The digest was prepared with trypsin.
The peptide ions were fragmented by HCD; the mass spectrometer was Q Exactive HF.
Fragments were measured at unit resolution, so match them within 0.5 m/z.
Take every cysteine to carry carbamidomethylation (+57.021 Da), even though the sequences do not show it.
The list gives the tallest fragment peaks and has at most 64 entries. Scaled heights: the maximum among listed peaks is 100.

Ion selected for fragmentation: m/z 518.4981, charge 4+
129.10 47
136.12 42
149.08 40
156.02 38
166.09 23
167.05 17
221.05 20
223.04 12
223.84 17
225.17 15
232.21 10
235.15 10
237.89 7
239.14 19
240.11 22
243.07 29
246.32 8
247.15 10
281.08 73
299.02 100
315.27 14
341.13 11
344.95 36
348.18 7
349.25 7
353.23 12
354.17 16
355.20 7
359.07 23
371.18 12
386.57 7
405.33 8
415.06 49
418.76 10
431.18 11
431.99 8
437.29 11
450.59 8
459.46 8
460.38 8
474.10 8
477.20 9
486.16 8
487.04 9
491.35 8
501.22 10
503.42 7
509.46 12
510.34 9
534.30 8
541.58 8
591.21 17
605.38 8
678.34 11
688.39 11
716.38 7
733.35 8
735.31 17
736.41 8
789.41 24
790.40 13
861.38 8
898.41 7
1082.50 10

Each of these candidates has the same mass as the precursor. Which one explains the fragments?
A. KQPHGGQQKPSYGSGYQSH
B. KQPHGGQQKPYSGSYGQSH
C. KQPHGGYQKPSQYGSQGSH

Answer A: KQPHGGQQKPSYGSGYQSH.

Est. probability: 99%
Peak annotations: [(156.02, "y1"), (243.07, "y2"), (371.18, "y3"), (534.30, "y4"), (591.21, "y5"), (678.34, "y6"), (735.31, "y7"), (898.41, "y8"), (1082.50, "y10"), (541.58, "y10++"), (129.10, "b2++"), (354.17, "b3"), (491.35, "b4"), (246.32, "b4++"), (605.38, "b6"), (733.35, "b7"), (861.38, "b8"), (431.18, "b8++"), (239.14, "b2-H2O"), (240.11, "b2-NH3"), (716.38, "b7-NH3"), (486.16, "b9-H2O++"), (688.39, "b13-H2O++"), (136.12, "Y immonium"), (736.41, "y7 M+1")]